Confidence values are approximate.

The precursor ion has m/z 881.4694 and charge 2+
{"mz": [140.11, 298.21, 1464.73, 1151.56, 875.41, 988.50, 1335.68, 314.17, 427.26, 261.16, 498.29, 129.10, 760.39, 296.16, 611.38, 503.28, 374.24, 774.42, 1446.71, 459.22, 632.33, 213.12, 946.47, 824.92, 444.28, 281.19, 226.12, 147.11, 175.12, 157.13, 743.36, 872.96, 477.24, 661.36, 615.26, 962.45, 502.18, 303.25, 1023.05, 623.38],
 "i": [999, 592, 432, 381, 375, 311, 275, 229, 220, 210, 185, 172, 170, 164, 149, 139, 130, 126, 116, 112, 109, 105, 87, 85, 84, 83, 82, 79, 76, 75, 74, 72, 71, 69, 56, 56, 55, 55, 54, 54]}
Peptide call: IK(+56.03)EK(+56.03)YIDQEELNK, probability 0.90
Modifications: propionylation on K2 and propionylation on K4; Elemental formula: C79H128N18O27; Monoisotopic mass: 1760.9196 Da; Intensity explained: 73%; Bond coverage: 12 of 12
Ions assigned:
y1: 147.11
y2: 261.16
y3: 374.24
y4: 503.28
y5: 632.33
y6: 760.39
y7: 875.41
y8: 988.50
y9: 1151.56
y10: 1335.68
y11: 1464.73
y12++: 824.92
b2: 298.21
b3: 427.26
b4: 611.38
y1-H2O: 129.10
y6-NH3: 743.36
y11-H2O: 1446.71
b2-NH3: 281.19
precursor-NH3++: 872.96
int. K(+56.03)E-H2O: 296.16
int. K(+56.03)E: 314.17
int. EK(+56.03)Y-H2O: 459.22
int. EK(+56.03)Y: 477.24
int. K(+56.03)EK(+56.03): 498.29
int. DQEE: 502.18
int. K(+56.03)EK(+56.03)Y: 661.36

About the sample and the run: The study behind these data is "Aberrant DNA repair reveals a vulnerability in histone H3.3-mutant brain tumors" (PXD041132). The sample was taken from Homo sapiens. The sample: strain: U2OS; material: cells (histone gel bands from total extract). Digestion: trypsin. MS instrument: Q Exactive HF | fragmentation: HCD.